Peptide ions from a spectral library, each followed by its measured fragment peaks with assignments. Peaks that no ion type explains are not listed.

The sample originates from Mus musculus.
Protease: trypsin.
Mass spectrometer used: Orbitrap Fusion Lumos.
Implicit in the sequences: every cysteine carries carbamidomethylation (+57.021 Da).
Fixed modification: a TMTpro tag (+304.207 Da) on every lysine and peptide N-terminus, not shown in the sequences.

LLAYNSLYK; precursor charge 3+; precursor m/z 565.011
136.075 57 immonium Y
173.128 11 SL-CO internal
184.071 6 NS-H2O internal
201.123 5 SL internal
202.082 4 NS internal
278.114 10 YN internal
305.214 17 cleaved tag
390.303 8 a(1)+
418.298 34 b(1)+
451.320 85 y(1)+
531.382 43 b(2)+
574.424 5 a(3)+
602.419 100 b(3)+
614.383 78 y(2)+
727.467 8 y(3)+
737.488 7 a(4)+
765.482 39 b(4)+
814.499 5 y(4)+
879.525 11 b(5)+
948.545 28 b(6)-H2O+
966.557 15 b(6)+
Confidence: 99%

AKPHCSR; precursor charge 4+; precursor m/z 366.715
110.071 37 immonium H
112.087 4 immonium R-NH3
158.092 10 y(1)-NH3+
175.119 28 y(1)+
207.124 8 PH-CO internal
220.075 5 CS-CO internal
235.119 24 PH internal
245.124 6 y(2)-NH3+
248.070 5 CS internal
262.151 16 y(2)+
298.097 15 HC internal
305.214 100 cleaved tag
348.256 15 a(1)+
376.251 38 b(1)+
395.149 5 PHC internal
404.170 4 y(3)-H2O+
405.155 14 y(3)-NH3+
422.181 65 y(3)+
530.362 3 KP internal
542.214 9 y(4)-NH3+
559.240 73 y(4)+
639.266 9 y(5)-NH3+
656.292 85 y(5)+
780.558 27 a(2)+
808.553 50 b(2)+
Confidence: 99%

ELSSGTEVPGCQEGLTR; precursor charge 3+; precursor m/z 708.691
155.081 6 PG internal
158.092 6 y(1)-NH3+
175.118 23 y(1)+
276.166 3 y(2)+
305.214 18 cleaved tag
315.111 5 PGC internal
406.262 3 a(1)+
434.256 23 b(1)+
446.271 14 y(4)+
547.340 24 b(2)+
572.212 3 PGCQE internal
575.313 5 y(5)+
616.362 10 b(3)-H2O+
634.372 23 b(3)+
703.372 5 y(6)+
721.405 8 b(4)+
778.425 11 b(5)+
851.476 4 a(6)+
861.461 16 b(6)-H2O+
863.402 6 y(7)+
879.473 9 b(6)+
920.423 27 y(8)+
980.520 6 a(7)+
990.503 6 b(7)-H2O+
1000.450 6 y(9)-NH3+
1008.514 23 b(7)+
1017.476 100 y(9)+
1116.544 5 y(10)+
Confidence: 99%

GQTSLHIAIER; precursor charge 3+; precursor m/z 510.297
110.071 100 immonium H
157.133 5 IA-CO internal
158.092 9 y(1)-NH3+
175.119 45 y(1)+
185.128 8 IA internal
223.155 26 LH-CO internal
251.150 21 LH internal
287.135 14 y(2)-NH3+
304.161 8 y(2)+
305.214 25 cleaved tag
362.236 19 b(1)+
400.219 5 y(3)-NH3+
417.245 10 y(3)+
435.271 5 LHIA internal
462.300 7 a(2)+
488.282 84 y(4)+
490.294 28 b(2)+
573.331 24 b(3)-H2O+
591.342 21 b(3)+
601.366 91 y(5)+
660.363 27 b(4)-H2O+
678.374 62 b(4)+
738.425 73 y(6)+
763.462 17 a(5)+
773.446 14 b(5)-H2O+
791.457 44 b(5)+
851.508 15 y(7)+
900.522 8 a(6)+
928.517 15 b(6)+
938.540 15 y(8)+
1039.587 14 y(9)+
1041.603 6 b(7)+
1095.609 7 b(8)-NH3+
Confidence: 99%